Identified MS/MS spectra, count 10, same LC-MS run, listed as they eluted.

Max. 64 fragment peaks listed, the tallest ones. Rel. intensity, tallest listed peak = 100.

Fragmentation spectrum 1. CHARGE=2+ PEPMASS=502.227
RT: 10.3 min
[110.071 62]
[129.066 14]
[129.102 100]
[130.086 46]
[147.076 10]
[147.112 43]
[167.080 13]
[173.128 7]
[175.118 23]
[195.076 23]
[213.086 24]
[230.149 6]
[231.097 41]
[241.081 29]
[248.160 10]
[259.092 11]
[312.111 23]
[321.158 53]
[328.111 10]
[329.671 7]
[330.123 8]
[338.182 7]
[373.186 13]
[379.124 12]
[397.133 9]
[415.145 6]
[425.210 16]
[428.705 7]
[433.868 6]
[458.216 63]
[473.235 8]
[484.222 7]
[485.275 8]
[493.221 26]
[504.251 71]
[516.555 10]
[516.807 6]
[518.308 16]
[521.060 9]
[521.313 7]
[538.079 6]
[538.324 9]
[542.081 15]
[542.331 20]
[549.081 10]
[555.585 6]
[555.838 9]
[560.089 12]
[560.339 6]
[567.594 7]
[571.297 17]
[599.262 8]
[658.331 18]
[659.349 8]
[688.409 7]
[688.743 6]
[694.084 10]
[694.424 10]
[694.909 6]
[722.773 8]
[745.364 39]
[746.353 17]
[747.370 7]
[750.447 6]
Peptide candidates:
1. EESSIHC[+71.0371]K	fairly high
Peak assignments: imm(H) = 110.071, y1-18 = 129.102, y1-17 = 130.086, y1 = 147.112, a2 = 231.097, b2-18 = 241.081, b2 = 259.092, int HC[+71.0371] = 312.111, y2 = 321.158, b3-18 = 328.111, y5^2+ = 329.671, int SIH = 338.182, y6^2+ = 373.186, b4-18 = 415.145, int SSIH = 425.210, y7-18^2+ = 428.705, y3 = 458.216, precursor-18^2+ = 493.221, y4 = 571.297, y5 = 658.331, y6 = 745.364

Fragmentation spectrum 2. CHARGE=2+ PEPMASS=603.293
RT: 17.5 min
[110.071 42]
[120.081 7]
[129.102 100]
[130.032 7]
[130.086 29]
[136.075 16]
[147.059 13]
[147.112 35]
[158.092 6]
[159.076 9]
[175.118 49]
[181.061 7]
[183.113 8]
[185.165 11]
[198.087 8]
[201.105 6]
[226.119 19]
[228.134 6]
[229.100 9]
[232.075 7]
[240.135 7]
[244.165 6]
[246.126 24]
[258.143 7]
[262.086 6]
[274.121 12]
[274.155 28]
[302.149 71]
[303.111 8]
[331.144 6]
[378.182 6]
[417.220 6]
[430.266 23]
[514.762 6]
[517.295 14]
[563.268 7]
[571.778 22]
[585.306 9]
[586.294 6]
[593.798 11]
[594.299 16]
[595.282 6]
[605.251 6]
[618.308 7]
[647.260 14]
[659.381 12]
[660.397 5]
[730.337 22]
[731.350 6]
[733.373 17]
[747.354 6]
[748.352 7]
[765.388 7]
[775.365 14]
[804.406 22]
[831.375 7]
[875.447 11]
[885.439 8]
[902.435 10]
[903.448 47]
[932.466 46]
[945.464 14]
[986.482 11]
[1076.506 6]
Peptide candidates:
1. VC[+71.0371]GAASESPSVK	fairly high
Peak assignments: y1-18 = 129.102, y1-17 = 130.086, y1 = 147.112, a2 = 246.126, b2 = 274.121, int C[+71.0371]GA = 303.111, b3 = 331.144, y4 = 430.266, y5 = 517.295, y7 = 733.373, y8 = 804.406, y9 = 875.447, y10 = 932.466

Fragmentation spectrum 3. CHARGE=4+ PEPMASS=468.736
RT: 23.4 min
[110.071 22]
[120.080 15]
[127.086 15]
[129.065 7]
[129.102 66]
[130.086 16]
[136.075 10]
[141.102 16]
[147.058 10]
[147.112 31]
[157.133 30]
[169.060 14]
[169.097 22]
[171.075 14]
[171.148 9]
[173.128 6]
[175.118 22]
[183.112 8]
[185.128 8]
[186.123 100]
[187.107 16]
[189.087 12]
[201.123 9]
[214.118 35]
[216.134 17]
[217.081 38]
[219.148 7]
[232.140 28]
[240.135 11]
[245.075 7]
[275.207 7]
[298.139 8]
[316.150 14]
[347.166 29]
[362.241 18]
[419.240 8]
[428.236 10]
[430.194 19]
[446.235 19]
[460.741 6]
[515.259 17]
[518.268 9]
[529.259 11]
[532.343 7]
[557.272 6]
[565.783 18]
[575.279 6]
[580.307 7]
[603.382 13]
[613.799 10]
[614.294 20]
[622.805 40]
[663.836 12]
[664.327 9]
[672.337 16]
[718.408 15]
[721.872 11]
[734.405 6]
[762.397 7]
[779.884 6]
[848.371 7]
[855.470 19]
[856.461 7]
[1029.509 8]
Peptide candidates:
1. NVTDVVNTC[+71.0371]HDAGISKK	fairly high
Peak assignments: imm(H) = 110.071, int AG = 129.065, y1-18 = 129.102, y1-17 = 130.086, y1 = 147.112, int VT-28 = 173.128, int VT-18 = 183.112, a2 = 186.123, int TD-28 = 189.087, int VT = 201.123, b2 = 214.118, int SK = 216.134, int TD = 217.081, y2 = 275.207, b3-17 = 298.139, int VTD = 316.150, y3 = 362.241, y8^2+ = 428.236, b4 = 430.194, y9^2+ = 515.259, b5 = 529.259, y5 = 532.343, y10-17^2+ = 557.272, y10^2+ = 565.783, y6 = 603.382, y11-18^2+ = 613.799, y11-17^2+ = 614.294, y11^2+ = 622.805, y12^2+ = 672.337, y7 = 718.408, y13^2+ = 721.872, y8 = 855.470, y9 = 1029.509

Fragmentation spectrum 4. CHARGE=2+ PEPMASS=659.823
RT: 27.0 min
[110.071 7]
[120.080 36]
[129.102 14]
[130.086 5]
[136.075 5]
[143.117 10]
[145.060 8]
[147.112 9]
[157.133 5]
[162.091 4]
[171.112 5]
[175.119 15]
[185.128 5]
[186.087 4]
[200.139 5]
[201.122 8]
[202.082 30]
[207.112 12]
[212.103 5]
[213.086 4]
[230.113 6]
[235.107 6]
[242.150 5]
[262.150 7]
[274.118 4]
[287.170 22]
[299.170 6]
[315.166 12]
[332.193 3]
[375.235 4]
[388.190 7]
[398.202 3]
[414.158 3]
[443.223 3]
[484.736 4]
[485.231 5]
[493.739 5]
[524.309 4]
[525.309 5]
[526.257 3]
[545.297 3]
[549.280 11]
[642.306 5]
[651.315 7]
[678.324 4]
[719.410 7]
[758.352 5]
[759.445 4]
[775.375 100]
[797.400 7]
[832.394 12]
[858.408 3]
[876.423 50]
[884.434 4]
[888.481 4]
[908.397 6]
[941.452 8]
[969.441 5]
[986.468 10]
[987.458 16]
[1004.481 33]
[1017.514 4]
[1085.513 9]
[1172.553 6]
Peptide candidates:
1. SGGLQTPEC[+71.0371]LSR	fairly high
Peak assignments: int GL-28 = 143.117, b2 = 145.060, int GL = 171.112, y1 = 175.119, int LS = 201.122, b3 = 202.082, int QT-18 = 212.103, int QT = 230.113, int LQ = 242.150, y2 = 262.150, a4 = 287.170, int GLQ = 299.170, b4 = 315.166, y3 = 375.235, y6^2+ = 388.190, b5 = 443.223, y8-18^2+ = 493.739, b6-18 = 526.257, y4 = 549.280, precursor-17^2+ = 651.315, y5 = 678.324, y6-17 = 758.352, y6 = 775.375, y7-18 = 858.408, y7 = 876.423, y8-18 = 986.468, y8-17 = 987.458, y8 = 1004.481

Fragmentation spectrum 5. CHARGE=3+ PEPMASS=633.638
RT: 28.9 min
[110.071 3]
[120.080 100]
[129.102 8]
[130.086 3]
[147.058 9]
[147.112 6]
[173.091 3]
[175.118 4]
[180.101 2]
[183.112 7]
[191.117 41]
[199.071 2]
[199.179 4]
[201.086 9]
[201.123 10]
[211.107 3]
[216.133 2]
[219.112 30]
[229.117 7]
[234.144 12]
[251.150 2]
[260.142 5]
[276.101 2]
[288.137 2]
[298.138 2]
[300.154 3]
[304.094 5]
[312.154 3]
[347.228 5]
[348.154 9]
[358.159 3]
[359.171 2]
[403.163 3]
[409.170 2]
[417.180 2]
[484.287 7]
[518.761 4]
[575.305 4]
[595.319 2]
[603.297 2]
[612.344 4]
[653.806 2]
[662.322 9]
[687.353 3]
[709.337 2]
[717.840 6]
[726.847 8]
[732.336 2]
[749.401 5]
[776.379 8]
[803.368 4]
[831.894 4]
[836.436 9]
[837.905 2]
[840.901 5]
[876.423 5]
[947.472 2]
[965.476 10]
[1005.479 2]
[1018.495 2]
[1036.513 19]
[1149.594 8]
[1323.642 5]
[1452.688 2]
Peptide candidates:
1. FAEVEC[+71.0371]LAESHQHLSK	fairly high
Peak assignments: imm(H) = 110.071, imm(F) = 120.080, y1-18 = 129.102, y1-17 = 130.086, y1 = 147.112, int AE-28 = 173.091, int LS-18 = 183.112, a2 = 191.117, int AE = 201.086, int LS = 201.123, int EV-18 = 211.107, y2-18 = 216.133, b2 = 219.112, int EV = 229.117, y2 = 234.144, int HL = 251.150, int C[+71.0371]L-28 = 260.142, int EC[+71.0371]-28 = 276.101, int C[+71.0371]L = 288.137, int AEV = 300.154, int EC[+71.0371] = 304.094, y3 = 347.228, b3 = 348.154, int EVE = 358.159, int C[+71.0371]LA = 359.171, int VEC[+71.0371] = 403.163, int EC[+71.0371]L = 417.180, y4 = 484.287, y9^2+ = 518.761, y10^2+ = 575.305, y5-17 = 595.319, y5 = 612.344, y11-17^2+ = 653.806, y11^2+ = 662.322, y12-18^2+ = 717.840, y12^2+ = 726.847, y6 = 749.401, y13^2+ = 776.379, y14-18^2+ = 831.894, y7 = 836.436, y14^2+ = 840.901, y15^2+ = 876.423, y8-18 = 947.472, y8 = 965.476, y9-18 = 1018.495, y9 = 1036.513, y10 = 1149.594, y11 = 1323.642, y12 = 1452.688

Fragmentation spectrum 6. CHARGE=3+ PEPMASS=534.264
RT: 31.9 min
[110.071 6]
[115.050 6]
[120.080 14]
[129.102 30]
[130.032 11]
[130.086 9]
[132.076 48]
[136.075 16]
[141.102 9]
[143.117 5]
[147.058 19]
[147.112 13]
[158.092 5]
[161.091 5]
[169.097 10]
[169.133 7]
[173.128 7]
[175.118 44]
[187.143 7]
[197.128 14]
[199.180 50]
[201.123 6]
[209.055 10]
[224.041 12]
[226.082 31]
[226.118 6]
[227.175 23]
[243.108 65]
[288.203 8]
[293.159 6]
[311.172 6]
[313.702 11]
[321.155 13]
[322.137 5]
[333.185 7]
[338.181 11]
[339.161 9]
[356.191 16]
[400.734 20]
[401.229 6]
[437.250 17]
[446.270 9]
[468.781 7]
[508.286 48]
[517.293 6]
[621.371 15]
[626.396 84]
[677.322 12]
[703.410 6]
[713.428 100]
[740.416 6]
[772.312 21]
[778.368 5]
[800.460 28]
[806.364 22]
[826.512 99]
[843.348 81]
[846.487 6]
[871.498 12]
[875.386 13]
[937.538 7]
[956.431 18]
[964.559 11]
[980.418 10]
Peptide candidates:
1. LERYDEC[+71.0371]LAVYR	fairly high
Peak assignments: imm(Y) = 136.075, y1-17 = 158.092, y1 = 175.118, y2-17 = 321.155, y2 = 338.181, b5^2+ = 339.161, y3 = 437.250, y4 = 508.286, y5 = 621.371, b5 = 677.322, a6 = 778.368, b6 = 806.364, b7 = 980.418

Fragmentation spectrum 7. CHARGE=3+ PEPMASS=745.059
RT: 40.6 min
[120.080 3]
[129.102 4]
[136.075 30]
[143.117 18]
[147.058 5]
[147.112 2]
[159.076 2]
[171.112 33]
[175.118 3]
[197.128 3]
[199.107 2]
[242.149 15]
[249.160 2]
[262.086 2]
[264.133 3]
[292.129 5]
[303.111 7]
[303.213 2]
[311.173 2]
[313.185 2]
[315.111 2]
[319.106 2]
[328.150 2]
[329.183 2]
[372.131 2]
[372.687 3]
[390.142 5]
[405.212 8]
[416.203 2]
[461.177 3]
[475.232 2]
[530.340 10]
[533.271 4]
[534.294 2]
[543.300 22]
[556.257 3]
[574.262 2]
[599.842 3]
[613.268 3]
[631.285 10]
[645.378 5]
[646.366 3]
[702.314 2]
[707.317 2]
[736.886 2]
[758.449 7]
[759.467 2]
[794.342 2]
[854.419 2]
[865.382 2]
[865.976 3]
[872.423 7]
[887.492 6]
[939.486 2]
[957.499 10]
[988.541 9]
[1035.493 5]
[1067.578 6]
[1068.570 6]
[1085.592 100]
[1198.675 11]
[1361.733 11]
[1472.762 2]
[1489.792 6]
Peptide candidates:
1. VAASC[+71.0371]GAIQYIPTELDQVRK	fairly high
Peak assignments: y1-18 = 129.102, imm(Y) = 136.075, a2 = 143.117, y1 = 147.112, int AS = 159.076, b2 = 171.112, int PT = 199.107, b3 = 242.149, int SC[+71.0371] = 262.086, int QY-28 = 264.133, int QY = 292.129, int C[+71.0371]GA = 303.111, y2 = 303.213, b4-18 = 311.173, int AIQ = 313.185, int SC[+71.0371]G = 319.106, int PTE = 328.150, b4 = 329.183, int ASC[+71.0371]G = 390.142, int IQY = 405.212, y4 = 530.340, y9-18^2+ = 534.294, y9^2+ = 543.300, int PTELD = 556.257, y10^2+ = 599.842, b7-18 = 613.268, b7 = 631.285, y12-17^2+ = 736.886, y6 = 758.449, b9-18 = 854.419, y15^2+ = 865.976, b9 = 872.423, y7 = 887.492, y8 = 988.541, b10 = 1035.493, y9-18 = 1067.578, y9-17 = 1068.570, y9 = 1085.592, y10 = 1198.675, y11 = 1361.733, y12-17 = 1472.762, y12 = 1489.792

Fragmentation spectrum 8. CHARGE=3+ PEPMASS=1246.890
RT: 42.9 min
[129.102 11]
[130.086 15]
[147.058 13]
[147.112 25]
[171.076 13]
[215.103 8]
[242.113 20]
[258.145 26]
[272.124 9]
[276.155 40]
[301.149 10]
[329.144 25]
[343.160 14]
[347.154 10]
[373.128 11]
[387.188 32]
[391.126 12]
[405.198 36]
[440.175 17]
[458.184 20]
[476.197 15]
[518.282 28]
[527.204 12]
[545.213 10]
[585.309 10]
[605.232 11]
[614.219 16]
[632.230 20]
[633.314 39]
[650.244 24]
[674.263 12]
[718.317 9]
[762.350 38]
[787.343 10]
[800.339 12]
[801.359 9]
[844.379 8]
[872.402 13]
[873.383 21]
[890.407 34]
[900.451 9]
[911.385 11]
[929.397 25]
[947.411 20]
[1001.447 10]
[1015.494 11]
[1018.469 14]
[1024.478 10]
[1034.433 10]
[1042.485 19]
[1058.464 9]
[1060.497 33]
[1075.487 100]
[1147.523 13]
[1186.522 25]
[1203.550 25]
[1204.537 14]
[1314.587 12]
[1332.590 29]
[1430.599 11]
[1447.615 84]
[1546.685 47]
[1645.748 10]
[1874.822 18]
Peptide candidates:
1. STASEC[+71.0371]PSLLSTTAEDSLGGDVVDEQGQQEDLEEK	fairly high
Peak assignments: y1-18 = 129.102, y1-17 = 130.086, y1 = 147.112, b2-18 = 171.076, int DV = 215.103, b3-18 = 242.113, y2-18 = 258.145, int GDV = 272.124, y2 = 276.155, b4-18 = 329.144, int LGGD = 343.160, b4 = 347.154, y3-18 = 387.188, int SEC[+71.0371] = 391.126, y3 = 405.198, b5-18 = 458.184, b5 = 476.197, y4 = 518.282, b6-18 = 632.230, y5 = 633.314, b6 = 650.244, y6 = 762.350, y7-18 = 872.402, y7-17 = 873.383, y7 = 890.407, b9-18 = 929.397, b9 = 947.411, y8-17 = 1001.447, y8 = 1018.469, b10-18 = 1042.485, y9-17 = 1058.464, b10 = 1060.497, y9 = 1075.487, b11 = 1147.523, y10-17 = 1186.522, y10 = 1203.550, y11-18 = 1314.587, y11 = 1332.590, y12-17 = 1430.599, y12 = 1447.615, y13 = 1546.685, y14 = 1645.748, y17 = 1874.822

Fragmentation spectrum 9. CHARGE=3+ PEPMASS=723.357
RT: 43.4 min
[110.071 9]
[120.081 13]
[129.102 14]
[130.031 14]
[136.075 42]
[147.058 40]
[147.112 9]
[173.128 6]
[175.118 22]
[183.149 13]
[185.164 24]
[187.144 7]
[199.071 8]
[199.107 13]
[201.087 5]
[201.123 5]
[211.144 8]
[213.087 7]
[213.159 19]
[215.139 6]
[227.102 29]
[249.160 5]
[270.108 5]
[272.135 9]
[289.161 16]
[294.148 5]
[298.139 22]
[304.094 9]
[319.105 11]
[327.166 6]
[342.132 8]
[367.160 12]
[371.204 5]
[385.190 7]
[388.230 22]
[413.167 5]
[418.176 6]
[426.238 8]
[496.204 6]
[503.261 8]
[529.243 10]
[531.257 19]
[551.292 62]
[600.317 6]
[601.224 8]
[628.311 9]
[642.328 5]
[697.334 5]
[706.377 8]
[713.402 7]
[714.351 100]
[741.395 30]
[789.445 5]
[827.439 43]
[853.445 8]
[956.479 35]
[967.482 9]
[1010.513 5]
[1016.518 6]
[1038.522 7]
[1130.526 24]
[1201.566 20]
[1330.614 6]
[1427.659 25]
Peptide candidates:
1. IVSGC[+71.0371]PLPEAC[+71.0371]ELYYVNR	fairly high
Peak assignments: imm(Y) = 136.075, y1 = 175.118, int PL-28 = 183.149, a2 = 185.164, int PE-28 = 199.107, int EA = 201.087, int PL = 211.144, b2 = 213.159, int PE = 227.102, y2-17 = 272.135, y2 = 289.161, int PEA = 298.139, int C[+71.0371]E = 304.094, int SGC[+71.0371] = 319.105, y3-17 = 371.204, int C[+71.0371]PL = 385.190, y3 = 388.230, int VSGC[+71.0371] = 418.176, a5 = 503.261, b5 = 531.257, y4 = 551.292, a6 = 600.317, int PEAC[+71.0371]E = 601.224, b6 = 628.311, y5-17 = 697.334, a7 = 713.402, y5 = 714.351, b7 = 741.395, y6 = 827.439, y7 = 956.479, b9 = 967.482, b10 = 1038.522, y8 = 1130.526, y9 = 1201.566, y10 = 1330.614, y11 = 1427.659

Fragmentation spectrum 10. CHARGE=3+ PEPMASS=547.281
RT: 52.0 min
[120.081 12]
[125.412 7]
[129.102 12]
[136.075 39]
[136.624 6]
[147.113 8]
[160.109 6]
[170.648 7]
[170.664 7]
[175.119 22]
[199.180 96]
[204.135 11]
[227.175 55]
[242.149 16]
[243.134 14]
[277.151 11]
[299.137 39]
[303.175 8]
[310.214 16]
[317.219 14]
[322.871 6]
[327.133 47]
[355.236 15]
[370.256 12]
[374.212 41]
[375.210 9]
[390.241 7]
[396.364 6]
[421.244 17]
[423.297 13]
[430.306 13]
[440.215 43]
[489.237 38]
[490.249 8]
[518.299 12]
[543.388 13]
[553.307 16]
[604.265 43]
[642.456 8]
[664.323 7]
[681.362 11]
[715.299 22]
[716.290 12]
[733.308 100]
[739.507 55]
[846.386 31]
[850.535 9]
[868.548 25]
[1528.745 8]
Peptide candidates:
1. YYLIQLLEDDAQR	high
Peak assignments: imm(Y) = 136.075, y1 = 175.119, int LI-28 = 199.180, int LI = 227.175, int IQ = 242.149, int LE = 243.134, int YL = 277.151, a2 = 299.137, y2 = 303.175, b2 = 327.133, y3 = 374.212, b3 = 440.215, y4 = 489.237, int YLIQ = 518.299, b4 = 553.307, y5 = 604.265, b5-17 = 664.323, b5 = 681.362, y6-18 = 715.299, y6-17 = 716.290, y6 = 733.308, y7 = 846.386

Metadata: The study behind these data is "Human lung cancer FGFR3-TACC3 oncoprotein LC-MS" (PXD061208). Material from Homo sapiens was analysed. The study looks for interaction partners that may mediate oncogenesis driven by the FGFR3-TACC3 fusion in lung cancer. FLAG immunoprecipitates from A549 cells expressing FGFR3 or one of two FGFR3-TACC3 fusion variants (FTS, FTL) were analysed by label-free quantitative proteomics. RIPA lysis, anti-FLAG M2 bead immunoprecipitation, FASP trypsin digestion; nanoLC (C18, 60 min gradient) on Orbitrap Exploris 480 with FAIMS (-40/-60 V), DDA HCD, label-free. Recorded for this sample: strain: A549; material: cell lysate immunoprecipitate; genotype: FGFR3 overexpression; extract: anti-FLAG immunoprecipitation. Digest: trypsin. Acquisition: HCD on Orbitrap Exploris 480.